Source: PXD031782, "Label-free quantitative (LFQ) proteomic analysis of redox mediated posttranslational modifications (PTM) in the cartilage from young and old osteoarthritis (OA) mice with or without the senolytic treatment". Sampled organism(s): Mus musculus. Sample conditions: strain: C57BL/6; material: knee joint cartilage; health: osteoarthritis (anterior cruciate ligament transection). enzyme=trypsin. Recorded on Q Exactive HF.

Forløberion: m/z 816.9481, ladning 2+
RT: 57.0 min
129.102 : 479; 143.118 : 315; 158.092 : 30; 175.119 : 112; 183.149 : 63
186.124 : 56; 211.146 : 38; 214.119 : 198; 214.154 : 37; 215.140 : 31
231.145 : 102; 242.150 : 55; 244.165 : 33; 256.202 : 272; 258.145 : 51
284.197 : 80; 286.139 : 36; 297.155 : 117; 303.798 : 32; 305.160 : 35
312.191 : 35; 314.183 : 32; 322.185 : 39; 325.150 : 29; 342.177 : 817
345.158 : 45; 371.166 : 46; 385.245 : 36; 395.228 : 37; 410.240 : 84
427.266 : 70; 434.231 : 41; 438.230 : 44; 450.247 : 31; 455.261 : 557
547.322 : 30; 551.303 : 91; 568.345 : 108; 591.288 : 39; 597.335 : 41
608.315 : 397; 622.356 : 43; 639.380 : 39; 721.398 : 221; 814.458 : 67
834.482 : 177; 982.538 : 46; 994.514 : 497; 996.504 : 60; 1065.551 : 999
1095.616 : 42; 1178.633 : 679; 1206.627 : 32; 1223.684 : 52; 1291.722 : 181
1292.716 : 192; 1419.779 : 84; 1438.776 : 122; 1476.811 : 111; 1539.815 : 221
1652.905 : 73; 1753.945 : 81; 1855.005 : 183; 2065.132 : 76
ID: [Carbamidomethyl]-VGQLLAC[Carbamidomethyl]LIGTQFR
How sure: 80%
Other possibilities: none of these - 20%
Precursor neutral mass: 1631.882 Da
Fragment annotation:
a1: 129.10
y1-17: 158.09
y1: 175.12
a2: 186.12
b2: 214.12
int. QL-28: 214.15
int. QL: 242.15
int. LIG: 284.20
y2-17: 305.16
a3: 314.18
y2: 322.19
b3-17: 325.15
b3: 342.18
int. LAC[Carbamidomethyl]: 345.16
int. LIGT: 385.25
a4: 427.27
b4-17: 438.23
y3: 450.25
b4: 455.26
b5: 568.35
y5-17: 591.29
y5: 608.32
b6-17: 622.36
b6: 639.38
y6: 721.40
y7: 834.48
y8: 994.51
y9: 1065.55
y10: 1178.63
y11: 1291.72
y11+i: 1292.72
y12: 1419.78
y13: 1476.81